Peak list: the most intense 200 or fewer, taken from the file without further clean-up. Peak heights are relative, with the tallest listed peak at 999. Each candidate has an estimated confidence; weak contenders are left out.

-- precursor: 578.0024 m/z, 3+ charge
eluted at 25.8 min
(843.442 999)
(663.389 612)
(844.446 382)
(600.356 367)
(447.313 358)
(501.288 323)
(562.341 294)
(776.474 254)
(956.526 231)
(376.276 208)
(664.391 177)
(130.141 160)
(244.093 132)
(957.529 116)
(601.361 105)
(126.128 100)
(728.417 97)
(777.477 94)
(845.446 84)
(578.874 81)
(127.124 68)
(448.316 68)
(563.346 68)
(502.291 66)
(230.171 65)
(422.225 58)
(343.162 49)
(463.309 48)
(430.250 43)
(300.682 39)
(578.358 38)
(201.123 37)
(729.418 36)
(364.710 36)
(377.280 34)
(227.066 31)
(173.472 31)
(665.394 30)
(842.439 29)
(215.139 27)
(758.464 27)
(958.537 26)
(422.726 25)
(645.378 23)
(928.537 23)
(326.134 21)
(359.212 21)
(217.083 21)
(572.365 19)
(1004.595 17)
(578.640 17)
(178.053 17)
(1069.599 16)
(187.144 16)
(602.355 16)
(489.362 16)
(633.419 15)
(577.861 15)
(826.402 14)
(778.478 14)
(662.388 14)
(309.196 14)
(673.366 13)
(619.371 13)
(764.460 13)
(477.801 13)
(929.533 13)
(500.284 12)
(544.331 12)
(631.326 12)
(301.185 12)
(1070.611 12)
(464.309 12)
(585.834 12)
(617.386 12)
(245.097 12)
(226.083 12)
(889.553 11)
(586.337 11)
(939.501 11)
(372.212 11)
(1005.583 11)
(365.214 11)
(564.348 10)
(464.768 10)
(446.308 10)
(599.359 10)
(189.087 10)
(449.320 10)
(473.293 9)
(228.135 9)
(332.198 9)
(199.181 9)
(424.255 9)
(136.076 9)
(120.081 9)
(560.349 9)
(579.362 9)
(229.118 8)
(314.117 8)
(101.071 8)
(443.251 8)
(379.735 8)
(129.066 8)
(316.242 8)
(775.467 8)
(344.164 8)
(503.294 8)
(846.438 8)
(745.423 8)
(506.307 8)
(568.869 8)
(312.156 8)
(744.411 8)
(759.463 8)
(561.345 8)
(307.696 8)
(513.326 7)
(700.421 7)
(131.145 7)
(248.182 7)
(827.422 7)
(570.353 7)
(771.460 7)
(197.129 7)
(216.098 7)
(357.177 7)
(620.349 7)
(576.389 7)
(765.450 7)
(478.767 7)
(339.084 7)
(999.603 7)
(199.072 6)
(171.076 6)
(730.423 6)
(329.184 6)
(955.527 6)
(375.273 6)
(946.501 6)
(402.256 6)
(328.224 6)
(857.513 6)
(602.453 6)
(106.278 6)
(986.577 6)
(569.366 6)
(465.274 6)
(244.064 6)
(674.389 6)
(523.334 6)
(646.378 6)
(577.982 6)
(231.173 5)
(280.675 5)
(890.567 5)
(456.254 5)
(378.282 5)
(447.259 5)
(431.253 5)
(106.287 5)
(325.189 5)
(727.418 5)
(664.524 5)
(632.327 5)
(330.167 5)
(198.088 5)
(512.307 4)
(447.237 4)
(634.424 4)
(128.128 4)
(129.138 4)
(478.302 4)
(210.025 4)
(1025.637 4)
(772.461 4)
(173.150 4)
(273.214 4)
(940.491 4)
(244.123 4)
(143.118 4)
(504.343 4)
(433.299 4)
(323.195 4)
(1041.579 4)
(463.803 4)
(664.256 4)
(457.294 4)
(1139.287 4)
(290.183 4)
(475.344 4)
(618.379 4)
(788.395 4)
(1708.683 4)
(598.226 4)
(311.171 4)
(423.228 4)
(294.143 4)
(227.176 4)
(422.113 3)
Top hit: (tmt)-EAAVQDIITDAK(tmt)
ID confidence: 99%
Other possibilities: -
Monoisotopic mass: 1730.9820 Da | Matched intensity: 83% | Neutral mass: 1730.985 Da | Stretches of unproven order: none
Labelled peaks: 376.276 = y(1); 447.313 = y(2); 562.341 = y(3); 663.389 = y(4); 332.198 = y(4)(2+); 776.474 = y(5); 889.553 = y(6); 359.212 = b(1); 430.250 = b(2); 501.288 = b(3); 600.356 = b(4); 728.417 = b(5); 843.442 = b(6); 956.526 = b(7); 544.331 = y(3)-H2O; 645.378 = y(4)-H2O; 323.195 = y(4)-H2O(2+); 758.464 = y(5)-H2O; 379.735 = y(5)-H2O(2+); 986.577 = y(7)-H2O; 939.501 = b(7)-NH3; 402.256 = a(2); 473.293 = a(3); 572.365 = a(4); 700.421 = a(5); 928.537 = a(7); 187.144 = int(IT-CO); 189.087 = int(TD-CO); 197.129 = int(IT-H2O); 199.072 = int(TD-H2O); 199.181 = int(II-CO); 201.123 = int(DI-CO); 215.139 = int(IT); 216.098 = int(QD-CO); 217.083 = int(TD); 227.176 = int(II); 228.135 = int(VQ); 229.118 = int(DI); 244.093 = int(QD); 312.156 = int(ITD-H2O); 328.224 = int(IIT); 330.167 = int(ITD); 343.162 = int(VQD); 357.177 = int(QDI); 443.251 = int(DIIT); 101.071 = imm(Q); 230.171 = tag ion; 126.128 = reporter; 127.124 = reporter; 128.128 = reporter; 129.138 = reporter; 130.141 = reporter; 131.145 = reporter; 231.173 = tag ion M+1; 245.097 = int(QD) M+1; 344.164 = int(VQD) M+1; 377.280 = y(1) M+1; 378.282 = y(1) M+2; 431.253 = b(2) M+1; 448.316 = y(2) M+1; 449.320 = y(2) M+2; 502.291 = b(3) M+1; 503.294 = b(3) M+2; 563.346 = y(3) M+1; 564.348 = y(3) M+2; 601.361 = b(4) M+1; 646.378 = y(4)-H2O M+1; 664.391 = y(4) M+1; 665.394 = y(4) M+2; 729.418 = b(5) M+1; 730.423 = b(5) M+2; 759.463 = y(5)-H2O M+1; 777.477 = y(5) M+1; 778.478 = y(5) M+2; 844.446 = b(6) M+1; 845.446 = b(6) M+2; 929.533 = a(7) M+1; 957.529 = b(7) M+1; 958.537 = b(7) M+2

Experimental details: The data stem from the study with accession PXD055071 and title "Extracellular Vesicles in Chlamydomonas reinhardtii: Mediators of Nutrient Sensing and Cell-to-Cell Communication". Taxonomy: Chlamydomonas reinhardtii. The sample: material: extracellular vesicles from culture medium. Protease for the digest: trypsin. Which instrument and fragmentation? Orbitrap Fusion and HCD.